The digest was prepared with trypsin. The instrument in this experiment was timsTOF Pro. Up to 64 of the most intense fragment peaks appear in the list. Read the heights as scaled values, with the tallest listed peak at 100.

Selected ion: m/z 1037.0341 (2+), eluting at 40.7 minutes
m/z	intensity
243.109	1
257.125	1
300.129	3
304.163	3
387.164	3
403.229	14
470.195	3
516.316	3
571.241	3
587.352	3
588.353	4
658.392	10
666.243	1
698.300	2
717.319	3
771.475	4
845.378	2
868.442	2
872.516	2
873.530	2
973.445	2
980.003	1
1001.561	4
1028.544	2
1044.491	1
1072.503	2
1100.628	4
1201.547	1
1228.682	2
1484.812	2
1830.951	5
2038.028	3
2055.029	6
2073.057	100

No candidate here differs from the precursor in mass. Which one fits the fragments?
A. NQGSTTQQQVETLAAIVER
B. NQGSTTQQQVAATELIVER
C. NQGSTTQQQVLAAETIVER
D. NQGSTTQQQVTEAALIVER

The answer is A.

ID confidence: 99%
Peaks accounted for:
243.109 → b2
300.129 → b3
304.163 → y2
387.164 → b4
403.229 → y3
470.195 → b5-18
516.316 → y4
571.241 → b6-18
587.352 → y5
658.392 → y6
717.319 → b7
771.475 → y7
845.378 → b8
872.516 → y8
973.445 → b9
980.003 → y18^2
1001.561 → y9
1072.503 → b10
1100.628 → y10
1201.547 → b11
1228.682 → y11
1484.812 → y13
1830.951 → y17
2073.057 → precursor